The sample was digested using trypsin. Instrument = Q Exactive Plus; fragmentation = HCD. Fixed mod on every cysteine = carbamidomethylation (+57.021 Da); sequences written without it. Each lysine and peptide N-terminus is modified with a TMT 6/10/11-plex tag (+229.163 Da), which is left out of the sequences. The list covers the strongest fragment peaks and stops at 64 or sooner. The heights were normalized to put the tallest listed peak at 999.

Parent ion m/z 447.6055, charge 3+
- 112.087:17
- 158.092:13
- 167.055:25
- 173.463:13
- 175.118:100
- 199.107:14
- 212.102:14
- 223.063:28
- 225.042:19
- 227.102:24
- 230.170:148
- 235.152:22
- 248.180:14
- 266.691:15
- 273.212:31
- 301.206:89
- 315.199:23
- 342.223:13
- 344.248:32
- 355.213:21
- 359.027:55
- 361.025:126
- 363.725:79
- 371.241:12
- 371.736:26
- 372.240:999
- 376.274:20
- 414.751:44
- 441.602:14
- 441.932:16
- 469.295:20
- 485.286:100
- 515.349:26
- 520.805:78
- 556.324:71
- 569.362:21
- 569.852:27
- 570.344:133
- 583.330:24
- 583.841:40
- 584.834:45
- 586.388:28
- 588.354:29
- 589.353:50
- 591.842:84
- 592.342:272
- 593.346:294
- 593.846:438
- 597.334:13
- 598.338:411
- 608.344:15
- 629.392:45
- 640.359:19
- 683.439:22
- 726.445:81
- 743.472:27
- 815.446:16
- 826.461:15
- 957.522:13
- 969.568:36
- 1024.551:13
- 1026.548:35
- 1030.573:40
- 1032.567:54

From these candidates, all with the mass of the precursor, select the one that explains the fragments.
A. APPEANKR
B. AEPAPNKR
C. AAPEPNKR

Result: C, AAPEPNKR.

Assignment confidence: 0.99
Identified fragments: Imm-R-NH3 112.087, y1-NH3+ 158.092, y1+ 175.118, int PE-CO 199.107, int PN 212.102, int PE 227.102, whole tag 230.170, y2++ 266.691, a1+ 273.212, b1+ 301.206, y3-NH3++ 315.199, a2+ 344.248, y4-NH3++ 363.725, b2+ 372.240, p-H2O+++ 441.602, p-NH3+++ 441.932, b3+ 469.295, y6++ 485.286, y2-NH3+ 515.349, y7++ 520.805, int PNK 569.362, a4+ 570.344, b4+ 598.338, y3-NH3+ 629.392, y4-NH3+ 726.445, y4+ 743.472, y6+ 969.568